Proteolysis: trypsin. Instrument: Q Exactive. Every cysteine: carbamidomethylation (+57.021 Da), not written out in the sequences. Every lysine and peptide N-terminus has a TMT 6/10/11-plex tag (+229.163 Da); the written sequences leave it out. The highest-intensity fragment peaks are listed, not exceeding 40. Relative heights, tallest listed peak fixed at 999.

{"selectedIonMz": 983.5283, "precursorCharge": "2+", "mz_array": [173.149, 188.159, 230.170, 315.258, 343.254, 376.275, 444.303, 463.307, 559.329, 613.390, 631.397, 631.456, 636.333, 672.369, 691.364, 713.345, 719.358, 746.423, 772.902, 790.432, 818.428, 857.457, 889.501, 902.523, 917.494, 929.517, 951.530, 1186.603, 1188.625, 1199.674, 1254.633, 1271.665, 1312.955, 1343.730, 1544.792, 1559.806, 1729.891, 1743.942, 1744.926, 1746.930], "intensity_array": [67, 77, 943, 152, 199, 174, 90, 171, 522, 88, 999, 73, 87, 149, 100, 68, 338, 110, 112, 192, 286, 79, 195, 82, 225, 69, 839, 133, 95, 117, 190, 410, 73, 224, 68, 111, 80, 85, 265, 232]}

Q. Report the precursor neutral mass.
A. By the relation M = (m/z − 1.00728) × 2, M is 1965.042 Da.

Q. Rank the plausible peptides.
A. LTDCVVM(+15.99)RDPASK (confidence 0.99)

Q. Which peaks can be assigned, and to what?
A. 230.170 (tag ion) | 315.258 (a1) | 343.254 (b1) | 376.275 (y1) | 444.303 (b2) | 463.307 (y2) | 559.329 (b3) | 613.390 (y4-H2O) | 631.397 (y4) | 691.364 (a4) | 719.358 (b4) | 746.423 (y5) | 790.432 (a5) | 818.428 (b5) | 889.501 (a6) | 902.523 (y6) | 917.494 (b6) | 951.530 (parent-CH4SO²⁺) | 1271.665 (b9-CH4SO) | 1343.730 (y10-CH4SO) | 1559.806 (y12-CH4SO)